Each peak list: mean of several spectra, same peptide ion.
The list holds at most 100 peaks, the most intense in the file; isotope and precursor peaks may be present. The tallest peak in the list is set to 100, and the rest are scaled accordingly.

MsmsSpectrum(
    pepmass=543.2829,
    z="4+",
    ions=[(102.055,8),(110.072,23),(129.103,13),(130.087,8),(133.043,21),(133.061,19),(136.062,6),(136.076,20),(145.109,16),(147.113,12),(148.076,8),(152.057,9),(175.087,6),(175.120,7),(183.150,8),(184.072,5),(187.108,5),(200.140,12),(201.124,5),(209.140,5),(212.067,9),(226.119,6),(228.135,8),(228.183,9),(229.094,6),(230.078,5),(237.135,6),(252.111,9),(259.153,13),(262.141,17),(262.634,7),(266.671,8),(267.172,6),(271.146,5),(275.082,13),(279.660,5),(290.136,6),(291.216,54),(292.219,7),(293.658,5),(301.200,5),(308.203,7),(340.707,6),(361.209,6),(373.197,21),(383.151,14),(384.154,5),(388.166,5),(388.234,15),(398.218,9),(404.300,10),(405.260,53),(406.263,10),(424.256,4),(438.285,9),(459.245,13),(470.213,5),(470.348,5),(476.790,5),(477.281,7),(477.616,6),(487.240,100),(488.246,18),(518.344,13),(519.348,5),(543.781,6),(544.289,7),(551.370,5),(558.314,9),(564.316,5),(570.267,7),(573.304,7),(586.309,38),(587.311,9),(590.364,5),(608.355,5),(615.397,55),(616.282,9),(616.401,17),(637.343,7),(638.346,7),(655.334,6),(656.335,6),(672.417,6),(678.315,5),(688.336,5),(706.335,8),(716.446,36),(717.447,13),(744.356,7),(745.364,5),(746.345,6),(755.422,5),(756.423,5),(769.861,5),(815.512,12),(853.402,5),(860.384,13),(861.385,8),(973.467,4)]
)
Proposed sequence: [iTRAQ4plex]-NNNVC[Carbamidomethyl]NIMNHVTPLNK[iTRAQ4plex] - 99%
Modifications: an iTRAQ 4-plex tag on the N-terminus, carbamidomethylation on C5 and an iTRAQ 4-plex tag on K16
Formula: C85[13C]6H152N28[15N]2O27S2
Calculated mass: 2169.1027 Da
Explained intensity: 64%
Residues the ladder does not order: M8-N9
Peak labels: y1+ at 291.216, y2+ at 405.260, y3+ at 518.344, y4+ at 615.397, y4++ at 308.203, y5+ at 716.446, y6+ at 815.512, y7++ at 476.790, b1+ at 259.153, b2+ at 373.197, b3+ at 487.240, b4+ at 586.309, b5+ at 746.345, b6+ at 860.384, b7+ at 973.467, b10++ at 678.315, y2-NH3+ at 388.234, b3-NH3+ at 470.213, b12-NH3++ at 769.861, a3+ at 459.245, a4+ at 558.314, int(NI-CO) at 200.140, int(VT) at 201.124, int(HV-CO) at 209.140, int(NI) at 228.135, int(NN) at 229.094, int(HV) at 237.135, int(NH) at 252.111, int(C[Carbamidomethyl]N) at 275.082, int(MNH) at 383.151, int(C[Carbamidomethyl]NI) at 388.166, imm H at 110.072, imm C(cam) at 133.043, whole tag at 145.109, y1+ M+1 at 292.219, int(MNH) M+1 at 384.154, y2+ M+1 at 406.263, b3+ M+1 at 488.246, y3+ M+1 at 519.348, b4+ M+1 at 587.311, y4+ M+1 at 616.401, y5+ M+1 at 717.447, b6+ M+1 at 861.385

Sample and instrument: The sample derives from Plasmodium falciparum. For these spectra the fragmentation method was HCD.